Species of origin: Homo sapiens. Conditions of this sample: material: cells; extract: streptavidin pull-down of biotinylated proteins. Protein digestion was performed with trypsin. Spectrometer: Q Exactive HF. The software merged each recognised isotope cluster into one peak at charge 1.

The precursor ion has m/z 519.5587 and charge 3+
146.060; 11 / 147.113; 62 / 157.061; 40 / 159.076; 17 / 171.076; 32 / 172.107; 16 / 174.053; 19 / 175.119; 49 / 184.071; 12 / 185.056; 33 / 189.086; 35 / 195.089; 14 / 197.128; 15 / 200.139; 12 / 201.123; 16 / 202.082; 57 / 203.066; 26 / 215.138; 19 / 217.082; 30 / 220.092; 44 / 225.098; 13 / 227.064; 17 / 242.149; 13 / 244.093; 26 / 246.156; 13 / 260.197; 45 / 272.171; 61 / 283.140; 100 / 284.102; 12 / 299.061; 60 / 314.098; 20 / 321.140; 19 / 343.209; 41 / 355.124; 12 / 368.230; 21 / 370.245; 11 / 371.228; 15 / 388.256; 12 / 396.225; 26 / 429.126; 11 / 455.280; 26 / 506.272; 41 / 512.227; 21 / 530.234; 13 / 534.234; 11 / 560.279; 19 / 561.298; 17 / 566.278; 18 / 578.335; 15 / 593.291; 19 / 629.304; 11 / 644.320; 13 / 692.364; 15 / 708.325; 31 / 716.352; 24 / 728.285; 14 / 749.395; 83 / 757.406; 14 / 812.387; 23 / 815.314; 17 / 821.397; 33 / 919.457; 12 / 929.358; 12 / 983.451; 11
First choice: SNEDQSM(ox)GNW(kyn)QIK 0.90
Modifications: oxidation on M7 and oxidation to kynurenine on W10
Calculated mass: 1555.6573 Da
Bonds covered: 7 of 12
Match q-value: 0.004
Protein match: Prelamin-A/C (LMNA, P02545)
Protein positions: 458-470
Observed mass: 1555.654 Da
Order taken from the database: S1-N2, E3-Q5, S6-M7, G8-N9
Annotated peaks: {"y1": 147.113, "b2-H2O": 184.071, "b2-NH3": 185.056, "b2": 202.082, "y2": 260.197, "b3-NH3": 314.098, "y3-H2O": 370.245, "y3-NH3": 371.228, "y3": 388.256, "b4-NH3": 429.126, "y4-NH3": 561.298, "y4": 578.335, "y6": 749.395, "y8-CH4SO": 919.457, "y8": 983.451}